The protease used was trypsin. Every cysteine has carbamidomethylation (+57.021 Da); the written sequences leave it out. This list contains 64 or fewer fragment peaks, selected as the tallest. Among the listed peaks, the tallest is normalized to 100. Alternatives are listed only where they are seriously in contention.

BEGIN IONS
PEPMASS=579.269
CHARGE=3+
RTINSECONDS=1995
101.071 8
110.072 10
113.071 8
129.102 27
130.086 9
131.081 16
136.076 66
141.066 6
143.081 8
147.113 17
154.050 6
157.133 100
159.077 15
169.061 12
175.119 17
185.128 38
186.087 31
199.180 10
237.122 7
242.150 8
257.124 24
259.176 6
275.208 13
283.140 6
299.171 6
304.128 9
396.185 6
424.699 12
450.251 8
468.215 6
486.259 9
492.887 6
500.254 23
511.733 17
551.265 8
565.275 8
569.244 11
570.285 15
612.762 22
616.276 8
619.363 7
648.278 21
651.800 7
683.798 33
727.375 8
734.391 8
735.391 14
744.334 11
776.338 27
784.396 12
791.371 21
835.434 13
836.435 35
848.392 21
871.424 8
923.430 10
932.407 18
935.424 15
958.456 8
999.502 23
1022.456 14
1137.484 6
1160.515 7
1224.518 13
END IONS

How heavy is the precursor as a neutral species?
First m/z − 1.00728, then × 3: 1734.785 Da.

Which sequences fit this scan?
ALGQAASDSSGPEDM[+15.9949]KR (confidence 0.99)

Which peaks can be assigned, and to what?
101.071 = immonium Q; 131.081 = int(AS-CO); 141.066 = int(AS-H2O); 143.081 = int(AA); 157.133 = a2+; 159.077 = int(AS); 175.119 = y1+; 185.128 = b2+; 186.087 = int(GQ); 242.150 = b3+; 257.124 = int(GQA); 283.140 = y4++; 299.171 = int(LGQ); 396.185 = y6++; 424.699 = y7++; 450.251 = y3+; 468.215 = y8++; 511.733 = y9++; 565.275 = y4+; 569.244 = y10++; 612.762 = y11++; 616.276 = y12-CH4SO++; 648.278 = y12++; 651.800 = y13-CH4SO++; 683.798 = y13++; 727.375 = y6-CH4SO+; 744.334 = y15-CH4SO++; 776.338 = y15++; 784.396 = y7-CH4SO+; 791.371 = y6+; 848.392 = y7+; 871.424 = y8-CH4SO+; 935.424 = y8+; 958.456 = y9-CH4SO+; 1022.456 = y9+; 1137.484 = y10+; 1160.515 = y11-CH4SO+; 1224.518 = y11+